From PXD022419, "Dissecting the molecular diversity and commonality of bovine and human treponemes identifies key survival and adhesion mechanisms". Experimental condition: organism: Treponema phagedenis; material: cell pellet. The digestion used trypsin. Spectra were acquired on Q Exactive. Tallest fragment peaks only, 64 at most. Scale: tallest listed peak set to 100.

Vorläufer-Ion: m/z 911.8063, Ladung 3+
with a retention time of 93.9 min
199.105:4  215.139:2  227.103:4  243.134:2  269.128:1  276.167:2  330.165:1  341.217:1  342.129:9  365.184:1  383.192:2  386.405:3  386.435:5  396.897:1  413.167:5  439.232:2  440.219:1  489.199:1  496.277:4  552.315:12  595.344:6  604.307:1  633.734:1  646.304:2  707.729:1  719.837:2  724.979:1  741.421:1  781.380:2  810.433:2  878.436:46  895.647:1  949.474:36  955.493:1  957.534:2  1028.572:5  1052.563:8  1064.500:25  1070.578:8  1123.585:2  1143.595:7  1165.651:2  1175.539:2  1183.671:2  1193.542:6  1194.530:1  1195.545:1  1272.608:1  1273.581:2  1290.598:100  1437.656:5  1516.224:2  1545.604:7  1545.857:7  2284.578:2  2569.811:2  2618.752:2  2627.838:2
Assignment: ELGTLVQSIELLFPEDAPNDLYTR
Est. probability: 0.99
Also possible: none
Modified residues: none; Elemental formula: C123H193N29O41; Monoisotopic mass: 2732.3909 Da; Backbone bonds with an ion: 13 of 23; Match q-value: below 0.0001; Residues whose order the peaks leave open: E1-L2, G3-Q7, S8-E10, N19-D20, T23-R24
Matched peaks: a2 215.139, PE internal 227.103, b2 243.134, y2 276.167, SIE internal 330.165, LVQ internal 341.217, PED internal 342.129, b4-H2O 383.192, PEDA internal 413.167, y3 439.232, FPED internal 489.199, b5-H2O 496.277, y4 552.315, b6-H2O 595.344, b7 741.421, y6 781.380, b8-H2O 810.433, y7 878.436, y8 949.474, b10-H2O 1052.563, y9 1064.500, b10 1070.578, b11-H2O 1165.651, y10-H2O 1175.539, y10 1193.542, y11-NH3 1273.581, y11 1290.598, y12 1437.656